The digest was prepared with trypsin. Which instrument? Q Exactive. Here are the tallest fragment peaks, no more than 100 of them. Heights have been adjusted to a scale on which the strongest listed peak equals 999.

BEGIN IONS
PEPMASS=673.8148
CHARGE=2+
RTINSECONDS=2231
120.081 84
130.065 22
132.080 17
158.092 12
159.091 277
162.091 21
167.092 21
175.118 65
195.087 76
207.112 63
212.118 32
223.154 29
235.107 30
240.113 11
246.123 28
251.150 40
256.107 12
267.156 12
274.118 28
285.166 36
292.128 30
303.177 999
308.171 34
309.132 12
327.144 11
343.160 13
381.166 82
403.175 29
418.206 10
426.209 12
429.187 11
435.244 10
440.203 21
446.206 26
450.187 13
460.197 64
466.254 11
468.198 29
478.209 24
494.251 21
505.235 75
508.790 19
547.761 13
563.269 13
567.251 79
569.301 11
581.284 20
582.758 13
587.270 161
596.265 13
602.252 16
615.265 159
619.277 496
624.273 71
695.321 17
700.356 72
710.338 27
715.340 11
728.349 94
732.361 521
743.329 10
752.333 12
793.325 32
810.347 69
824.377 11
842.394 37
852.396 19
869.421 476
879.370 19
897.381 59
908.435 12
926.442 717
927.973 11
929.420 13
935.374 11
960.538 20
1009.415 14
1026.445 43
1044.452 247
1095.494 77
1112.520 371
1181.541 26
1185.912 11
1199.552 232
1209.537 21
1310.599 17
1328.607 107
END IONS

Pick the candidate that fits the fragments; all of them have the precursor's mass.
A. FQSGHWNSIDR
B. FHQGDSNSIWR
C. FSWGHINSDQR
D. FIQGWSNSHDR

Answer: C (FSWGHINSDQR).

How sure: 99%
Assignments:
immonium F: 120.081
y(1)-NH3: 158.092
immonium W: 159.091
int. GH-CO: 167.092
y(1): 175.118
int. GH: 195.087
a(2): 207.112
int. HI-CO: 223.154
b(2): 235.107
int. SW-CO: 246.123
int. HI: 251.150
int. SW-H2O: 256.107
int. SW: 274.118
y(2)-H2O: 285.166
y(2): 303.177
int. GHI: 308.171
int. WGH: 381.166
b(3)-H2O: 403.175
y(3): 418.206
y(7)-H2O^2: 426.209
b(4)-H2O: 460.197
int. SWGH: 468.198
b(4): 478.209
int. WGHI: 494.251
y(4): 505.235
y(9)-H2O^2: 547.761
a(5): 587.270
y(5)-NH3: 602.252
b(5): 615.265
y(5): 619.277
a(6): 700.356
b(6)-H2O: 710.338
y(6)-NH3: 715.340
b(6): 728.349
y(6): 732.361
b(7)-H2O: 824.377
b(7): 842.394
y(7)-NH3: 852.396
y(7): 869.421
y(8)-H2O: 908.435
y(8): 926.442
b(8): 929.420
b(9)-H2O: 1026.445
b(9): 1044.452
y(9)-NH3: 1095.494
y(9): 1112.520
y(10)-H2O: 1181.541
y(10): 1199.552